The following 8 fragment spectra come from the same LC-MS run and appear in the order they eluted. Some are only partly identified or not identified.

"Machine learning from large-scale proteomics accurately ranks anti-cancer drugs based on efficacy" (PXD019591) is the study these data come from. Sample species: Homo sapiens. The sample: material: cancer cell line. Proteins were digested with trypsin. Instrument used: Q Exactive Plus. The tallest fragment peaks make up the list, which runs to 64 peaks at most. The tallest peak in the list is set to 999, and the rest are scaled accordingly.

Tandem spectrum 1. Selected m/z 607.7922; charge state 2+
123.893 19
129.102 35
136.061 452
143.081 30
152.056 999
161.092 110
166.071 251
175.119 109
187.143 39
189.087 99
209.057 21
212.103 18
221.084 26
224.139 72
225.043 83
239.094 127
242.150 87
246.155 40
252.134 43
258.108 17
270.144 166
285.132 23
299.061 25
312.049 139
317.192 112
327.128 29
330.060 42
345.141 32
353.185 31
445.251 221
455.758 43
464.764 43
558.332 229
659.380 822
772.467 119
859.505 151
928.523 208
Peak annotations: internal AA = 143.081, a_2 = 161.092, y_1 = 175.119, b_2 = 189.087, internal LQ = 242.150, y_2 = 246.155, b_3-H3PO4 = 258.108, y_3 = 317.192, b_4-H3PO4 = 345.141, y_4 = 445.251, y_9-H3PO4(2+) = 464.764, y_5 = 558.332, y_6 = 659.380, y_7 = 772.467, y_8 = 859.505, y_9-H3PO4 = 928.523
Peptide: TSS[Phospho]SITLQAAR (95%)

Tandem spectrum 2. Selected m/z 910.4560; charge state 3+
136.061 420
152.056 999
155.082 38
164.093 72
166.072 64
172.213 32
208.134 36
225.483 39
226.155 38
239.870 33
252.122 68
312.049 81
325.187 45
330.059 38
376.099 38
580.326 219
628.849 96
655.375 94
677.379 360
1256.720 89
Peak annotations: b_2 = 155.082, a_3 = 226.155, b_4 = 325.187, y_12(2+) = 580.326, y_13(2+) = 628.849, y_6 = 655.375, y_14(2+) = 677.379
Peptide: GPVAVTGAST[Phospho]PEGTAPPPPAAPAPPKGEK (30%) / GPVAVTGASTPEGT[Phospho]APPPPAAPAPPKGEK (15%) / GPVAVTGAS[Phospho]TPEGTAPPPPAAPAPPKGEK (10%) / GPVAVT[Phospho]GASTPEGTAPPPPAAPAPPKGEK (5%) / anything else (40%)
These differ only in where the modification sits.

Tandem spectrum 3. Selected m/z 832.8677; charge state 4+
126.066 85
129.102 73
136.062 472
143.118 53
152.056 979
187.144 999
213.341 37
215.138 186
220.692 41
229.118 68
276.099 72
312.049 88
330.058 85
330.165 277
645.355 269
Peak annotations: y_1-H2O = 129.102, a_2 = 187.144, b_2 = 215.138, internal ID = 229.118, b_3 = 330.165, y_6 = 645.355
Peptide: TIDLGAAAHYTGDKAS[Phospho]PDQNASTHT[Phospho]PQSSVK (20%) / TIDLGAAAHYTGDKAS[Phospho]PDQNAS[Phospho]THTPQSSVK (5%) / TIDLGAAAHYTGDKAS[Phospho]PDQNAST[Phospho]HTPQSSVK (5%) / anything else (70%)
These differ only in where the modification sits.

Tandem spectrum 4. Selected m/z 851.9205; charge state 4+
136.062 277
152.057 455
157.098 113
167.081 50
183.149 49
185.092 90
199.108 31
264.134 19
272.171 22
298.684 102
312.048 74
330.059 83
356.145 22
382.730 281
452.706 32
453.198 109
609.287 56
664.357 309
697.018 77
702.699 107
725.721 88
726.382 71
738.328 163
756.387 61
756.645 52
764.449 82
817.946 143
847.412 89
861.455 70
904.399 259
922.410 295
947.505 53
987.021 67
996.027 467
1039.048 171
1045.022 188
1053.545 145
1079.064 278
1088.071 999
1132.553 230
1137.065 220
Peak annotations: internal PS-CO = 157.098, internal PS-H2O = 167.081, internal PS = 185.092, b_2 = 199.108, y_2 = 272.171, y_5(2+) = 298.684, internal PEE = 356.145, y_7(2+) = 382.730, internal PPEE = 453.198, b_6 = 609.287, y_20(3+) = 697.018, b_7 = 738.328, y_7 = 764.449, y_16-H3PO4(2+) = 817.946, prec-H2O(4+) = 847.412, y_17-H3PO4(2+) = 861.455, b_9-H2O = 904.399, b_9 = 922.410, y_19-H3PO4(2+) = 947.505, y_20-H3PO4(2+) = 996.027, y_20(2+) = 1045.022, y_22-H3PO4(2+) = 1088.071, b_11 = 1132.553, y_22(2+) = 1137.065
Peptide: TPSPPEEPSPLPSPTASPNHTLAPAS[Phospho]PAPARPR (70%) / TPSPPEEPSPLPSPTASPNHT[Phospho]LAPASPAPARPR (15%) / TPSPPEEPSPLPSPTAS[Phospho]PNHTLAPASPAPARPR (5%)
These differ only in where the modification sits.

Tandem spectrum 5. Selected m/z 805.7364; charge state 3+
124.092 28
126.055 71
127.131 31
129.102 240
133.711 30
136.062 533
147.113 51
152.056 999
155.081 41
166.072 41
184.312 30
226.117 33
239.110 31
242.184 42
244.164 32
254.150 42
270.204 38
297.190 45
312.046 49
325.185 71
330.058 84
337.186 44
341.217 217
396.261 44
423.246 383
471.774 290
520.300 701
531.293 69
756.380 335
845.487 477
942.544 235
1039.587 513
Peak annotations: y_1-H2O = 129.102, y_1 = 147.113, b_2 = 155.081, y_2 = 244.164, b_3 = 254.150, a_4 = 297.190, b_4 = 325.185, internal PPAA = 337.186, y_3 = 341.217, y_9(2+) = 423.246, y_10(2+) = 471.774, y_11(2+) = 520.300, internal PPPPAA = 531.293, y_9 = 845.487, y_10 = 942.544, y_11 = 1039.587
Peptide: GPVAVTGAST[Phospho]PEGTAPPPPAAPAPPK (45%) / GPVAVTGAS[Phospho]TPEGTAPPPPAAPAPPK (25%) / GPVAVT[Phospho]GASTPEGTAPPPPAAPAPPK (10%) / GPVAVTGASTPEGT[Phospho]APPPPAAPAPPK (10%)
These differ only in where the modification sits.

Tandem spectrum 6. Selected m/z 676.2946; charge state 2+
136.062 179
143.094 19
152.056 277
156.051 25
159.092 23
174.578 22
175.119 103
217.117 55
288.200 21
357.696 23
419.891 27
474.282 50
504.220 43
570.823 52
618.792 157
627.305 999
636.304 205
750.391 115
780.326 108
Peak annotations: Imm-W = 159.092, y_1 = 175.119, y_2 = 288.200, y_3 = 474.282, b_4-H3PO4 = 504.220, prec-H3PO4(2+) = 627.305, y_5 = 750.391, b_6-H3PO4 = 780.326
Peptide: RYS[Phospho]DFEWLR (98%)

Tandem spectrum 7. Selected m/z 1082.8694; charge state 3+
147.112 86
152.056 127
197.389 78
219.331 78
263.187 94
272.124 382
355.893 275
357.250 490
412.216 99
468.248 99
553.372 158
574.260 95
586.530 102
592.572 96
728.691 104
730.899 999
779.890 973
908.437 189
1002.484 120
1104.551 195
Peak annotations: y_1 = 147.112, b_3 = 272.124, y_3 = 357.250, internal PAKD = 412.216, b_5-H2O = 468.248, y_5 = 553.372, y_14-H3PO4(2+) = 730.899, y_14(2+) = 779.890
Peptide: DGVLTLANNVT[Phospho]PAKDVPPLSETEAT[Phospho]PVPIK (35%) / DGVLTLANNVT[Phospho]PAKDVPPLS[Phospho]ETEATPVPIK (10%) / DGVLTLANNVT[Phospho]PAKDVPPLSET[Phospho]EATPVPIK (5%) / DGVLT[Phospho]LANNVTPAKDVPPLSETEAT[Phospho]PVPIK (5%) / anything else (45%)
These differ only in where the modification sits.

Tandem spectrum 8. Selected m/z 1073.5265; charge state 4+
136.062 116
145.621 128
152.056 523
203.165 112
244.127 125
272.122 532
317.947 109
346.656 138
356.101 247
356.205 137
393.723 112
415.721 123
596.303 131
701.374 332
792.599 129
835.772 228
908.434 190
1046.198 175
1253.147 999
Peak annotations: a_3 = 244.127, b_3 = 272.122, y_10(2+) = 596.303, y_12(2+) = 701.374, y_23-H3PO4(2+) = 1253.147
Peptide: DGVLTLANNVT[Phospho]PAKDVPPLSETEAT[Phospho]PVPIKDMEIAQTQK (35%) / DGVLTLANNVT[Phospho]PAKDVPPLS[Phospho]ETEATPVPIKDMEIAQTQK (10%) / DGVLT[Phospho]LANNVTPAKDVPPLSETEAT[Phospho]PVPIKDMEIAQTQK (5%) / anything else (50%)
These differ only in where the modification sits.